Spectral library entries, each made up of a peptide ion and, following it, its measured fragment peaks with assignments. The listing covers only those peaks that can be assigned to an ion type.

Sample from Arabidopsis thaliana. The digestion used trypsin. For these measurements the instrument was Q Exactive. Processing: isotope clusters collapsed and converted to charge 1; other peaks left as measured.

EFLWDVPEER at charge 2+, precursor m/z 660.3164
159.092	10	immonium W
249.123	31	a2+
277.117	50	b2+
530.257	100	y4+
629.325	86	y5+
744.352	85	y6+
930.430	42	y7+
Certainty: confident, 99%

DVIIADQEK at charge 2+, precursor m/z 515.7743
187.108	84	a2+
199.180	29	internal II-CO
215.102	46	b2+
227.175	5	internal II
328.186	10	b3+
404.211	11	y3+
519.236	7	y4+
590.277	72	y5+
703.360	100	y6+
816.447	58	y7+
Certainty: confident, 99%

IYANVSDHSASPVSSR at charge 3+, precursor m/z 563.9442
136.075	23	immonium Y
158.092	2	y1-NH3+
175.119	4	y1+
186.087	5	internal AN
249.159	31	a2+
277.154	7	b2+
349.150	2	internal YAN
455.231	2	y9-H2O++
464.236	5	y9++
632.336	3	y6+
698.335	7	y14-H2O++
703.372	8	y7+
790.404	21	y8+
927.464	12	y9+
1129.522	6	y11+
1342.634	13	y13+
1413.668	100	y14+
1576.732	59	y15+
Certainty: confident, 99%